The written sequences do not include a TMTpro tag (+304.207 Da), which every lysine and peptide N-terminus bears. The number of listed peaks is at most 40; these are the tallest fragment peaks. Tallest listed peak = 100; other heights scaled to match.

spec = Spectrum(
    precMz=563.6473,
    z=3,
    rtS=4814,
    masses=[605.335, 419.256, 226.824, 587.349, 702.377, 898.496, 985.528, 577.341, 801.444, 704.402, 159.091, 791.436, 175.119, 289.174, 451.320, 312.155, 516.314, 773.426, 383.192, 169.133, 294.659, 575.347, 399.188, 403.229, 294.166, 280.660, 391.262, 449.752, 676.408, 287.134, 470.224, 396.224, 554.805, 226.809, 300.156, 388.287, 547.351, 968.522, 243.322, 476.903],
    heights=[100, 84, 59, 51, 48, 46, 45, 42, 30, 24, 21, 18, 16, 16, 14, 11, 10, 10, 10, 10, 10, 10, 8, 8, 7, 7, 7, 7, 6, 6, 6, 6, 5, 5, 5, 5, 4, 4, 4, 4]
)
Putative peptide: NWVSPVDAIVER (99%)
Modifications: only the fixed ones
Chemical formula: C70[13C]7H122N18[15N]2O22
Precursor error: -1.0 ppm
Matched intensity: 78%
Bond coverage: 10 of 11
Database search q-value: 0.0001
Measured neutral mass: 1687.920 Da
Order not fixed by the main ion series: V10-E11
Peak annotations: {"y1+": 175.119, "y3+": 403.229, "y4+": 516.314, "y5+": 587.349, "y6+": 702.377, "y7+": 801.444, "y8+": 898.496, "y8++": 449.752, "y9+": 985.528, "b1+": 419.256, "b2+": 605.335, "b3+": 704.402, "b4+": 791.436, "y2-NH3+": 287.134, "b4-H2O+": 773.426, "a1+": 391.262, "a2+": 577.341, "a3+": 676.408, "int. DAI": 300.156, "int. PVD": 312.155, "int. PVDA": 383.192, "int. SPVD": 399.188, "immonium W": 159.091}

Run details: Digestion enzyme: trypsin. MS/MS acquired on Orbitrap Fusion Lumos.